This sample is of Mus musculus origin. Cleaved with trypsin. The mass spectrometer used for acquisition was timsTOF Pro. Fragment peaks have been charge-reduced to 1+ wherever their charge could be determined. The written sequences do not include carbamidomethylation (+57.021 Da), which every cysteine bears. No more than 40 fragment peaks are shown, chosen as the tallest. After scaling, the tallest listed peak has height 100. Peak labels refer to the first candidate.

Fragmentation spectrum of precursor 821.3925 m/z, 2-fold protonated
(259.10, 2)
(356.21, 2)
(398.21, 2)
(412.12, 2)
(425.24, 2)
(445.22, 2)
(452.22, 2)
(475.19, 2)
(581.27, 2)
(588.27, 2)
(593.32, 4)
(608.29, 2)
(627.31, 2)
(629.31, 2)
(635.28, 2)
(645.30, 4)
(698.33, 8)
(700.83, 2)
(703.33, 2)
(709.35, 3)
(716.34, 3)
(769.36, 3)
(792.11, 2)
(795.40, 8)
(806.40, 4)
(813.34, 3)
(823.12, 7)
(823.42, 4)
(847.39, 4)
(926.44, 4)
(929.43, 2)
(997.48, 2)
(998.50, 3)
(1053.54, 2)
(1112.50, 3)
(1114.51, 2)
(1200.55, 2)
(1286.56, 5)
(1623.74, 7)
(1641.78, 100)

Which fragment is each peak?
- 356.21: b3
- 425.24: b4-H2O
- 452.22: y3
- 581.27: y4
- 698.33: b7-H2O
- 716.34: b7
- 795.40: y5
- 847.39: b8
- 926.44: y6
- 997.48: y7
- 1112.50: y8
- 1286.56: y10
- 1641.78: prec

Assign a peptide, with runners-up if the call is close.
ELLSSDAMK(+86.04)EYNR (90%)

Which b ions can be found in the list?
b3, b7 and b8.

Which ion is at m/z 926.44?
The peak at m/z 926.44 is the ion y6, which here means the last 6 residues (MKEYNR), charge 1+.

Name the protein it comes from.
Inositol polyphosphate-5-phosphatase A (Inpp5a, Q7TNC9), residues 74 to 86.